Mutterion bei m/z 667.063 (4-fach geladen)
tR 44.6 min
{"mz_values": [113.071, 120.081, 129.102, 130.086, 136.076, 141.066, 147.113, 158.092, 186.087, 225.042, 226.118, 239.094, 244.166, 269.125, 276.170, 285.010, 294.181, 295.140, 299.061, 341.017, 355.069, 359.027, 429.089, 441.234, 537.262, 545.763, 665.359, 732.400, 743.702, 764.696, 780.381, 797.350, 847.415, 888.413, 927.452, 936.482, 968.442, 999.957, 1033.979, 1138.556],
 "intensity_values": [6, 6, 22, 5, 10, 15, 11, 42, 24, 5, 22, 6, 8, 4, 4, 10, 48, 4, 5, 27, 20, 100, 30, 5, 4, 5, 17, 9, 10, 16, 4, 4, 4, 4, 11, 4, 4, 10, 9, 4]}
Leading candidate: NATSPQVQRPSFM[Oxidation]DYFDKQDFK, probability 0.90
Mods: oxidation on M13 | Chemical formula: C118H173N31O38S | Share of listed intensity explained: 43% | Protein: Serine/threonine-protein kinase 3 (STK3, Q13188) | Organism: Homo sapiens | Precursor neutral mass: 2664.223 Da
What each peak is:
- 147.11: y1
- 294.18: y2
- 537.26: y4
- 665.36: y5
- 780.38: y6
- 927.45: y7
- 545.76: y8(2+)
- 1033.98: y16(2+)
- 764.70: y18(3+)
- 186.09: b2
- 129.10: y1-H2O
- 130.09: y1-NH3
- 276.17: y2-H2O
- 269.13: b3-H2O
- 158.09: a2
- 120.08: imm(F)
- 136.08: imm(Y)

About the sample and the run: The sample analysed here came from Homo sapiens. Enzyme: trypsin. Acquired with HCD fragmentation.